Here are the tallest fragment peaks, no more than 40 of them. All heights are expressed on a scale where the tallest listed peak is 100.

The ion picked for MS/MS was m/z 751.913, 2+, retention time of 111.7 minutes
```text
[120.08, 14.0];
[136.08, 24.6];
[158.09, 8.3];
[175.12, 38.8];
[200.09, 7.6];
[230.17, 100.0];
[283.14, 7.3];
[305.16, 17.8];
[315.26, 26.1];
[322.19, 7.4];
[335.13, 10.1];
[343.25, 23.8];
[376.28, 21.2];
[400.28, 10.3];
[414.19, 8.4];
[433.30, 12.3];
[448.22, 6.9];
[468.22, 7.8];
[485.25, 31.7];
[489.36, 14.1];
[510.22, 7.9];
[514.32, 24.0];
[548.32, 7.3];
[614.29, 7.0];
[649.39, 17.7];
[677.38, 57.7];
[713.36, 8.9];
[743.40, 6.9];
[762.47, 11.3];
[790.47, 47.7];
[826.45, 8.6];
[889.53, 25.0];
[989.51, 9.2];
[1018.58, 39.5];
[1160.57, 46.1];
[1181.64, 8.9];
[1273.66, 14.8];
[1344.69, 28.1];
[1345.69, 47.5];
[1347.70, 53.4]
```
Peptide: [TMT6plex]-IGNYIVEYFR, secure
Matched intensity: 74%
Bond coverage: 9 of 9
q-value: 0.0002
Organism: Drosophila melanogaster
Peaks accounted for: 120.08 = imm. F, 136.08 = imm. Y, 158.09 = y1-NH3, 175.12 = y1, 230.17 = tag ion, 305.16 = y2-NH3, 315.26 = a1, 322.19 = y2, 335.13 = int. GNY, 343.25 = b1, 400.28 = b2, 448.22 = int. GNYI, 468.22 = y3-NH3, 485.25 = y3, 514.32 = b3, 614.29 = y4, 649.39 = a4, 677.38 = b4, 713.36 = y5, 743.40 = prec-NH3++, 762.47 = a5, 790.47 = b5, 826.45 = y6, 889.53 = b6, 989.51 = y7, 1018.58 = b7, 1160.57 = y9, 1181.64 = b8

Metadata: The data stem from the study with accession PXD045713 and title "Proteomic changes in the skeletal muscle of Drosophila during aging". Species of origin: Drosophila melanogaster. Sample conditions: run type: fraction series; strain: w1118; material: thorax (skeletal muscle), male; mixed conditions: age 1 week and 8 weeks; fraction: 12. Proteolytic enzyme: trypsin. Tandem mass spectra were obtained on Orbitrap Fusion by means of HCD fragmentation.